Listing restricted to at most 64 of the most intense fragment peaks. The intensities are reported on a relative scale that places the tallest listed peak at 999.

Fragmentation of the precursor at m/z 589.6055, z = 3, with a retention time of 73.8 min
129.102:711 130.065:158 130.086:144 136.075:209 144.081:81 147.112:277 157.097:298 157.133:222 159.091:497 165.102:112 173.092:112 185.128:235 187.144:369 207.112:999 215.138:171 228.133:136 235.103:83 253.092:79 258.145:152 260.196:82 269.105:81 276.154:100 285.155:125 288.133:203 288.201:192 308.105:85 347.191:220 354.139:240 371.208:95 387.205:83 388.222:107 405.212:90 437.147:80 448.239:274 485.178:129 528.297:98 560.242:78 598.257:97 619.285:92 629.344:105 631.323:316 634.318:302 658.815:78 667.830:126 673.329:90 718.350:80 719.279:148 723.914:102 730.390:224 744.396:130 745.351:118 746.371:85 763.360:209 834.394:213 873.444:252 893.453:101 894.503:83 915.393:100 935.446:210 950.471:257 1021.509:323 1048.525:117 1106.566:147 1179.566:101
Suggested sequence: SFTDHMLTAEWTAEK
Reliability: 99%
Mods: none
Molecular formula: C78H115N19O26S
Monoisotopic mass: 1765.7981 Da
Matched intensity: 47%
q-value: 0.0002
Protein match: Branched-chain-amino-acid aminotransferase, cytosolic (BAT2, P47176)
Protein positions: 33-47
Taxon: Saccharomyces cerevisiae
Fragment assignments: 147.112 is y1 +K | 276.154 is y2 +E | 347.191 is y3 +A | 448.239 is y4 +T | 634.318 is y5 +W | 763.360 is y6 +E | 834.394 is y7 +A | 935.446 is y8 +T | 1048.525 is y9 +L | 1179.566 is y10 +M | 658.815 is y11++ +H | 235.103 is b2 +SF | 719.279 is b6 | 129.102 is y1-H2O | 130.086 is y1-NH3 | 258.145 is y2-H2O | 745.351 is y6-H2O | 915.393 is b8-H2O | 207.112 is a2 | 354.139 is int TDH | 485.178 is int TDHM | 159.091 is Imm-W

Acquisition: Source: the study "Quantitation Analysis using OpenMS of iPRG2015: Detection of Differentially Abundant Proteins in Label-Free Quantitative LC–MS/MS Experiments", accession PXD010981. Material from Saccharomyces cerevisiae was analysed. Conditions of this sample: strain: S288c (ATCC 204508); material: tryptic digest of whole cells with spiked-in protein digests; spike-in mixture: sample 1. Protease used: trypsin. Fragmentation was carried out by HCD, with Q Exactive as the instrument.